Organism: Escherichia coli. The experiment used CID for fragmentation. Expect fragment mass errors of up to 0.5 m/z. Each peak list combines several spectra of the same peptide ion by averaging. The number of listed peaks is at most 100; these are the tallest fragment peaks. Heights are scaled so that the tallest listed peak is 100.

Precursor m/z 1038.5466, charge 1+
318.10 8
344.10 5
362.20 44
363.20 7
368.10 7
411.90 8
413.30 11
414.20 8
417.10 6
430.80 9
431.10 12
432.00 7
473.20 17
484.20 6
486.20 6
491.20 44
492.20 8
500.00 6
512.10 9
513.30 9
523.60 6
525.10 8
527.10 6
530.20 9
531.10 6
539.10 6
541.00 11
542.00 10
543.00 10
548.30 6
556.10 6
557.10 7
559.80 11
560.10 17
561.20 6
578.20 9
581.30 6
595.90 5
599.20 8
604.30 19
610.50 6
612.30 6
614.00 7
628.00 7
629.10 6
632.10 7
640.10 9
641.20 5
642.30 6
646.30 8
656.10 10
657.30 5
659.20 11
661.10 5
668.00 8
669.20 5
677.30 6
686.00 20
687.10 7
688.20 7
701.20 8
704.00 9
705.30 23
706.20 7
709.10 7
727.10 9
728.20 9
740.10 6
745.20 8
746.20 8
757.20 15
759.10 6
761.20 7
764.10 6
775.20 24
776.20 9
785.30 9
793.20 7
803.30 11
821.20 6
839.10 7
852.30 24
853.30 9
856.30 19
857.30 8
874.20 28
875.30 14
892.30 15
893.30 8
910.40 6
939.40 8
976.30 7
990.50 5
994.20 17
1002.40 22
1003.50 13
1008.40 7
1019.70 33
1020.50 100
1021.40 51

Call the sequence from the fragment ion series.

The precursor sits at m/z 1038.5466 with charge 1+, so the neutral mass is 1037.539 Da.

We read the y series from the C-terminus, starting from water plus a proton (19.018):
y(n) 362.20: +343.18 = a gap, left open
y(n) 491.20: +129.00 = E
y(n) 604.30: +113.10 = L/I
y(n) 705.30: +101.00 = T
y(n) 852.30: +147.00 = F
y(n) 939.40: +87.10 = S
Intact peptide (MH+) less the final y ion: 99.15 = V

Combined: VSFTLE(343.18 Da). These steps give only the mass of each gap. L stands for leucine or isoleucine, which have the same mass.

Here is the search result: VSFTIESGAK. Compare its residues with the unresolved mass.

SGAK accounts for the 343.18 gap (calc. 343.186).
Peptide mass: 1037.539 Da (calculated).

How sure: 0.99
Fragment ions: 362.20 = y4, 491.20 = y5, 604.30 = y6, 705.30 = y7, 852.30 = y8, 939.40 = y9, 892.30 = b9, 473.20 = y5-H2O, 530.20 = b5-H2O, 659.20 = b6-H2O, 803.30 = b8-H2O, 1020.50 = parent-H2O, 363.20 = y4 13C, 492.20 = y5 13C, 706.20 = y7 13C, 853.30 = y8 13C, 893.30 = b9 13C